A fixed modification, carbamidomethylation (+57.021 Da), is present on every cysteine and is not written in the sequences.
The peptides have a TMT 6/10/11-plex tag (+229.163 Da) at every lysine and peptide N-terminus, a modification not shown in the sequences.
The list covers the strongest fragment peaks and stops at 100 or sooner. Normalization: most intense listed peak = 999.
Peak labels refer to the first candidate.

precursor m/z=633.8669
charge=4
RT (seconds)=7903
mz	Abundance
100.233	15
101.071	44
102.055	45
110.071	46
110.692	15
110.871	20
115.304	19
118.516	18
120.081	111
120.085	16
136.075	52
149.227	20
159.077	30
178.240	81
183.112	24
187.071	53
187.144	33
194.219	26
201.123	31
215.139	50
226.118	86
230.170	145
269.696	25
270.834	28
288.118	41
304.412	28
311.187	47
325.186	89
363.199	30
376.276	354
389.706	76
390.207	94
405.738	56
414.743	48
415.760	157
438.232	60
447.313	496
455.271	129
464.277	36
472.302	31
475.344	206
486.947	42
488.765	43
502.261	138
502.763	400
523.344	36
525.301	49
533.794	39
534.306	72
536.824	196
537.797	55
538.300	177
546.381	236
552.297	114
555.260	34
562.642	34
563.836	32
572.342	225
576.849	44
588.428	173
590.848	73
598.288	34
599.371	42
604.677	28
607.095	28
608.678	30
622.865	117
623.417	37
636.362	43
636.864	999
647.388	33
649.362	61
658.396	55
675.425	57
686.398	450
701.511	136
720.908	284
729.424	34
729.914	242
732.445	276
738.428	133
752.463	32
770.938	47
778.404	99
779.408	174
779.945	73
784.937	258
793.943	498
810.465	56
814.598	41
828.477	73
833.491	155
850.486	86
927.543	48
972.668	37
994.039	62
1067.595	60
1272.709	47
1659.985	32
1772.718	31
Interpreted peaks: y1 +K (376.276), y2 +A (447.313), y3 +V (546.381), y4 +E (675.425), y5 +G (732.445), y6 +T (833.491), b3++ +KQD (415.760), b4++ +L (472.302), b5++ +E (536.824), b6++ +A (572.342), b7 +E (1272.709), b7++ (636.864), b8++ +V (686.398), b9++ +S (729.914), b10++ +Q (793.943), b11++ +L (850.486), b14++ +TGE (994.039), y4-NH3 (658.396), b9-H2O++ (720.908), b10-H2O++ (784.937), TG internal (159.077), GE internal (187.071), LT-CO internal (187.144), LT internal (215.139), TGE internal (288.118), imm Q (101.071), imm E (102.055), cleaved tag (230.170)
Putative IDs:
1. KQDLEAEVSQLTGEVAK 99%
Modified residues: only the fixed ones
Chemical formula: C102[13C]12H193N24[15N]3O36
Theoretical neutral mass: 2531.4415 Da
Intensity explained: 55%
Backbone bonds with an ion: 14 of 16
Protein: Diaphanous related formin 1 (DIAPH1, A0ABI8AE15)
Protein positions: 534-550
Organism: Felis catus

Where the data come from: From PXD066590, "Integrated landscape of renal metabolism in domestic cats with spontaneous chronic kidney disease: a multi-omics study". The sample was taken from Felis catus. Sample conditions: material: kidney medulla. The digest was prepared with trypsin. Data were collected on Orbitrap Fusion Lumos.